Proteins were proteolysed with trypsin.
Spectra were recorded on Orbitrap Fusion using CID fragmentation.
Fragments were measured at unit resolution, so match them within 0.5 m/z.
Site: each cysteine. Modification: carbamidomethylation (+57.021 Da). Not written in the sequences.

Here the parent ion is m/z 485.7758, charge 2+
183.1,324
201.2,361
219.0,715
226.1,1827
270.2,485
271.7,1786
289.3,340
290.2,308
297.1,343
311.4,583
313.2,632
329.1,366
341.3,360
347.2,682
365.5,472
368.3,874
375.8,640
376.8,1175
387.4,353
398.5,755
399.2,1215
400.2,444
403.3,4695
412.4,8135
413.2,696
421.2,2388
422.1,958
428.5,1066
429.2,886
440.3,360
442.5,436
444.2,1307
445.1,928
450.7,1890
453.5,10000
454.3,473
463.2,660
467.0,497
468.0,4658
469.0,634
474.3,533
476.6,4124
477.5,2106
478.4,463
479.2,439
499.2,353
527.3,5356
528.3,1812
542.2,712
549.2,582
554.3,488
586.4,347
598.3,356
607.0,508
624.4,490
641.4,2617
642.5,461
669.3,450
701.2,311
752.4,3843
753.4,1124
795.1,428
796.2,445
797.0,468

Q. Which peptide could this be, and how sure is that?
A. LREQPKAE (confidence 99%)

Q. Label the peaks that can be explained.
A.
347.2	y3
444.2	y4
429.2	y7^2
270.2	b2
399.2	b3
527.3	b4
624.4	b5
752.4	b6
376.8	b6^2
412.4	b7^2
201.2	y2-H2O
554.3	y5-H2O
499.2	a4
476.6	prec-H2O^2
400.2	b3 M+1
528.3	b4 M+1
753.4	b6 M+1

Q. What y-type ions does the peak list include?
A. y3, y4 and y7.

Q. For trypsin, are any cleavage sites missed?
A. 2, located after R2 and K6.